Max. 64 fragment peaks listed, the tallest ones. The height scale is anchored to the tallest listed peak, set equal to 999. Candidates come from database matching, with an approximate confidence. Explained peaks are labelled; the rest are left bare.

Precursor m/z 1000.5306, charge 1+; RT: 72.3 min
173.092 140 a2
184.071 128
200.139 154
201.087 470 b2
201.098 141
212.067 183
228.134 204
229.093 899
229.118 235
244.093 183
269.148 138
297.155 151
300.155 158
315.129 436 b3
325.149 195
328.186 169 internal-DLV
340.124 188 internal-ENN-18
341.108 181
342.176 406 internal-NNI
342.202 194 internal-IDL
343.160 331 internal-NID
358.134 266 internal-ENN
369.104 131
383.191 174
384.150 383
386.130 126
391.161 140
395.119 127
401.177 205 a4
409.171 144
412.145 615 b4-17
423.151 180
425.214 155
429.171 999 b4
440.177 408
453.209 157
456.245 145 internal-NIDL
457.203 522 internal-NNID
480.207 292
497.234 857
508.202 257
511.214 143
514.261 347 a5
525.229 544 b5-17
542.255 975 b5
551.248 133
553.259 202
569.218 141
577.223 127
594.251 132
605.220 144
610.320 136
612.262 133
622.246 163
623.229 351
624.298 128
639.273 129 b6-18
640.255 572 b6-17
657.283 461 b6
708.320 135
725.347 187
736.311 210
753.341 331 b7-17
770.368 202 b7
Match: AENNIDLVL
Confidence in the match: 99%
Modifications: none; Chemical formula: C43H73N11O16; Mass error: -0.4 ppm; Matched intensity: 49%; Backbone bonds with an ion: 6 of 8; Protein match: Lipid scramblase CLPTM1L (CLPTM1L, Q96KA5); Location: 67-75; Taxon: Homo sapiens; Precursor neutral mass: 999.523 Da

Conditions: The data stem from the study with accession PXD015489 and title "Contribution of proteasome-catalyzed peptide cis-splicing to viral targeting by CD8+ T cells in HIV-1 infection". Sample origin: Homo sapiens. Enzyme field: none; sample not digested. Mass spectrometer used: Orbitrap Fusion Lumos.